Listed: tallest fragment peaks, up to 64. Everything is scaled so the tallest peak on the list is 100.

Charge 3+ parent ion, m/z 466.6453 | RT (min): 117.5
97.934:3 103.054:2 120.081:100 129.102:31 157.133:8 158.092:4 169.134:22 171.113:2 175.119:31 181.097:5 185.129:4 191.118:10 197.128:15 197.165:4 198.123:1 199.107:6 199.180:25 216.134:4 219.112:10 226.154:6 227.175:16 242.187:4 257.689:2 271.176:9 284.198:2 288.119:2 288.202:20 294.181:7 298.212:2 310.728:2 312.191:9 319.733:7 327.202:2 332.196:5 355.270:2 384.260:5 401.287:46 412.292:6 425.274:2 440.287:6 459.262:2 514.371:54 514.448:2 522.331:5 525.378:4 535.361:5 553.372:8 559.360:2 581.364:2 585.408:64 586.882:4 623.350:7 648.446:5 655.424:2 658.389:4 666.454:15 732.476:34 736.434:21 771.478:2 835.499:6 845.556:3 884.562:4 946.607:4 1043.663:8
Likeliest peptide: ILKPTIFALLLR
ID confidence: near certain, 99%
Theoretical neutral mass: 1396.9170 Da; Precursor error: -2.1 ppm; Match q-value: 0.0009; From protein: Uncharacterized protein (NEMVEDRAFT_v1g247592, A7SV43); Protein positions: 770-781; Measured neutral mass: 1396.914 Da; Cleavage: one end was not made by the enzyme; Order not fixed by the main ion series: none
Explained peaks: 120.081 (Imm-F), 157.133 (internal AL-CO), 158.092 (y1-NH3), 169.134 (b3-H2O^2+), 171.113 (internal PT-CO), 175.119 (y1), 181.097 (internal PT-H2O), 185.129 (internal AL), 191.118 (internal FA-CO), 199.107 (internal PT), 199.180 (a2), 219.112 (internal FA), 226.154 (internal KP), 227.175 (b2), 242.187 (internal LK), 257.689 (y4^2+), 271.176 (y2-NH3), 288.202 (y2), 294.181 (internal PTI-H2O), 298.212 (internal ALL), 312.191 (internal PTI), 327.202 (internal KPT), 332.196 (internal IFA), 355.270 (b3), 384.260 (y3-NH3), 401.287 (y3), 440.287 (internal LKPT), 459.262 (internal PTIF), 514.371 (y4), 522.331 (y9^2+), 525.378 (a5), 535.361 (b5-H2O), 553.372 (b5), 585.408 (y5), 648.446 (b6-H2O), 666.454 (b6), 732.476 (y6), 845.556 (y7), 884.562 (b8), 946.607 (y8), 1043.663 (y9)

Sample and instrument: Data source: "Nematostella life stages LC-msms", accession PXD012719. Species: Nematostella vectensis. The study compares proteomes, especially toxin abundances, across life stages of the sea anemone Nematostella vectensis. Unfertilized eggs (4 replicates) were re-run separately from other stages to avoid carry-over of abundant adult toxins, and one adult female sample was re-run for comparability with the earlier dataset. Peptides were generated by digestion with trypsin. Instrument: Q Exactive, HCD.